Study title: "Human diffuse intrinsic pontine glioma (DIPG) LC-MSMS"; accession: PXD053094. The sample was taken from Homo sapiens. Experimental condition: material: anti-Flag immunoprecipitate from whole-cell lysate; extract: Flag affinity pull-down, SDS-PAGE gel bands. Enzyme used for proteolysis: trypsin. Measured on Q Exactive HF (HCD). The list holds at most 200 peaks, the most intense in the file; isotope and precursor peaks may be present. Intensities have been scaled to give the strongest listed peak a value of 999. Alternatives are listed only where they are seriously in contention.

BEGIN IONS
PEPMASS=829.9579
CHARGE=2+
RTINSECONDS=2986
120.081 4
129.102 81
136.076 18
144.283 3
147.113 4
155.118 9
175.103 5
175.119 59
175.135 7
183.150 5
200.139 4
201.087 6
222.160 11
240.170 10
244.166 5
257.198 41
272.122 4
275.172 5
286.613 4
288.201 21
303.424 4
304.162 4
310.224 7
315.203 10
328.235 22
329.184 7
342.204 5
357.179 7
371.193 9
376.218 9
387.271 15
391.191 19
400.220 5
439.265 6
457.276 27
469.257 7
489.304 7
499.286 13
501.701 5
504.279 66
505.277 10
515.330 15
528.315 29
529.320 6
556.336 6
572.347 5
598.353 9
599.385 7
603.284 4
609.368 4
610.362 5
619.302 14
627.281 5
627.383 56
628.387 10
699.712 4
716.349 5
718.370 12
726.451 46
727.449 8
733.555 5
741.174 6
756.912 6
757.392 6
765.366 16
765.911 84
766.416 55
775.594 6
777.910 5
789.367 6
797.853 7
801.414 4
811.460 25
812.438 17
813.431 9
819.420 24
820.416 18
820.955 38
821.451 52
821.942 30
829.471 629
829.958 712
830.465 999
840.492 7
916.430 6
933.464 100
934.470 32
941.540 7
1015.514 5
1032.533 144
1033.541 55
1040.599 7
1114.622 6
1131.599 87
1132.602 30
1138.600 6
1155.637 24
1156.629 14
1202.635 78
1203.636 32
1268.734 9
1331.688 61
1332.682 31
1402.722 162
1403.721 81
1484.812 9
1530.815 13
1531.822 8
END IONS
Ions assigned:
175.119	y(1) +R
304.162	y(2) +E
391.191	y(3) +S
504.279	y(4) +I
619.302	y(5) +D
718.370	y(6) +V
819.420	y(7) +T
933.464	y(8) +N
1032.533	y(9) +V
1131.599	y(10) +V
1202.635	y(11) +A
1331.688	y(12) +E
1402.722	y(13) +A
1530.815	y(14) +K
765.911	y(14)++
257.198	b(2) +KK
328.235	b(3) +A
457.276	b(4) +E
528.315	b(5) +A
627.383	b(6) +V
726.451	b(7) +V
840.492	b(8) +N
941.540	b(9) +T
1040.599	b(10) +V
1155.637	b(11) +D
1268.734	b(12) +I
1484.812	b(14) +SE
801.414	y(7)-H2O
916.430	y(8)-NH3
1015.514	y(9)-NH3
756.912	y(14)-H2O++
757.392	y(14)-NH3++
240.170	b(2)-NH3
310.224	b(3)-H2O
439.265	b(4)-H2O
609.368	b(6)-H2O
610.362	b(6)-NH3
1138.600	b(11)-NH3
599.385	a(6)
820.955	prec-H2O++
821.451	prec-NH3++
829.958	prec++
200.139	internal KA
201.087	internal AE
272.122	internal AEA
329.184	internal KAE
371.193	internal AEAV
400.220	internal KAEA
529.320	b(5) isotope
628.387	b(6) isotope
727.449	b(7) isotope
766.416	y(14)++ isotope
830.465	prec++ isotope
934.470	y(8) isotope
1033.541	y(9) isotope
1132.602	y(10) isotope
1203.636	y(11) isotope
1332.682	y(12) isotope
1403.721	y(13) isotope
1531.822	y(14) isotope
Rank 1: KKAEAVVNTVDISER [firm]
Mods: none; Elemental formula: C70H123N21O25; Calculated mass: 1657.8999 Da; Intensity explained: 75%; Taxon: Homo sapiens; Observed mass: 1657.901 Da